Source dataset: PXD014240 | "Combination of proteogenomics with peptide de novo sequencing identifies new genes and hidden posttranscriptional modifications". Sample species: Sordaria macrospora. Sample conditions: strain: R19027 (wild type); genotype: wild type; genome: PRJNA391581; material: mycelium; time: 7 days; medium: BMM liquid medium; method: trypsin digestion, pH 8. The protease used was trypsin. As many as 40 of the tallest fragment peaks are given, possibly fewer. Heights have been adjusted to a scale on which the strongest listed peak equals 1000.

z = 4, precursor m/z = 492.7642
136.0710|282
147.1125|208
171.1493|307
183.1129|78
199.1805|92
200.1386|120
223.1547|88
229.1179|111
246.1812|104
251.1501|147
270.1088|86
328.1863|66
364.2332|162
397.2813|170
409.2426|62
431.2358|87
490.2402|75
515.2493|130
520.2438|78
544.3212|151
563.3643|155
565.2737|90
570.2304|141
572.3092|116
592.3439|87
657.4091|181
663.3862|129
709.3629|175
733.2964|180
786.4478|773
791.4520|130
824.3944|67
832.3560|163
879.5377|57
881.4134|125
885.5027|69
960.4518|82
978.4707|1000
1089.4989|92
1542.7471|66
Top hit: AKLLHLDAQPGDHYYVK
Confidence in the match: 99%
Lower-ranked matches: -
Modified residues: none
Elemental formula: C91H138N24O25
Monoisotopic mass: 1967.0265 Da
Precursor mass error: +0.6 ppm
Intensity explained: 54%
Bond coverage: 11 of 16
Species: Sordaria macrospora
Observed mass: 1967.028 Da
Residues whose order the peaks leave open: A1-K2, L6-Q9
Fragment ions: 147.1125 is y_1, 183.1129 is b_2-NH3, 200.1386 is b_2, 223.1547 is int. LH-CO, 229.1179 is int. LD, 246.1812 is y_2, 251.1501 is int. LH, 270.1088 is int. PGD, 364.2332 is int. LLH, 409.2426 is y_3, 544.3212 is b_10++, 563.3643 is b_5, 570.2304 is int. PGDHY, 572.3092 is y_4, 709.3629 is y_5, 733.2964 is int. PGDHYY, 824.3944 is y_6, 881.4134 is y_7, 960.4518 is y_8-H2O, 978.4707 is y_8, 1089.4989 is y_9-NH3, 1542.7471 is y_13